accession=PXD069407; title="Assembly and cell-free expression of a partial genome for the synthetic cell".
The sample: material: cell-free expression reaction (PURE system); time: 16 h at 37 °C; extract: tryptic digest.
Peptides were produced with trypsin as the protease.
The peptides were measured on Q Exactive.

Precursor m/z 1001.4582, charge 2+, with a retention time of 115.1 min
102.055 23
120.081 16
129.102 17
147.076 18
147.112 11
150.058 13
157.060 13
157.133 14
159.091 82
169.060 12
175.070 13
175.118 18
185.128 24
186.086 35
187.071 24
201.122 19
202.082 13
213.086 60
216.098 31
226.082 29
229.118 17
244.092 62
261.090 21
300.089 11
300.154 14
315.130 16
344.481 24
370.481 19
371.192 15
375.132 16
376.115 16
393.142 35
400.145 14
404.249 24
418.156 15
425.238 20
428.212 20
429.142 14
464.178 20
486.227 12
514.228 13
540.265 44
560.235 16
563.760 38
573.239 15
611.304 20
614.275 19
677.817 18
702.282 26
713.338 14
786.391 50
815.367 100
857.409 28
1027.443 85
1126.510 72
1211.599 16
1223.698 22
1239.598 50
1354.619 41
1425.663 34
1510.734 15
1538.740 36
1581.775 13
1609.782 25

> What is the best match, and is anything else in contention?
  WDRDELPDVIDALANEM	very likely

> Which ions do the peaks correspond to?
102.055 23 immonium E
120.081 16 n/a
129.102 17 n/a
147.076 18 n/a
147.112 11 n/a
150.058 13 y1
157.060 13 n/a
157.133 14 internal-AL-CO
159.091 82 immonium W
169.060 12 n/a
175.070 13 n/a
175.118 18 n/a
185.128 24 internal-AL
186.086 35 internal-AN
187.071 24 internal-DA
201.122 19 internal-ID-CO
202.082 13 n/a
213.086 60 internal-PD
216.098 31 internal-NE-CO
226.082 29 internal-NE-H2O
229.118 17 internal-ID
244.092 62 internal-NE
261.090 21 y2-H2O
300.089 11 n/a
300.154 14 internal-IDA
315.130 16 internal-ANE
344.481 24 n/a
370.481 19 n/a
371.192 15 internal-DALA
375.132 16 y3-H2O
376.115 16 y3-NH3
393.142 35 y3
400.145 14 n/a
404.249 24 n/a
418.156 15 n/a
425.238 20 internal-LPDV
428.212 20 internal-LANE
429.142 14 n/a
464.178 20 y4
486.227 12 n/a
514.228 13 b8++
540.265 44 internal-PDVID
560.235 16 y5-NH3
563.760 38 b9++
573.239 15 b4
611.304 20 b10-H2O++
614.275 19 n/a
677.817 18 b11++
702.282 26 b5
713.338 14 b12++
786.391 50 n/a
815.367 100 b6
857.409 28 n/a
1027.443 85 b8
1126.510 72 b9
1211.599 16 a10
1223.698 22 n/a
1239.598 50 b10
1354.619 41 b11
1425.663 34 b12
1510.734 15 n/a
1538.740 36 b13
1581.775 13 n/a
1609.782 25 b14

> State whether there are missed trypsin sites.
Number missed: 1, directly after R3.

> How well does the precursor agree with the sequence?
We calculate m/z 1001.4648, so the error is -6.5 ppm.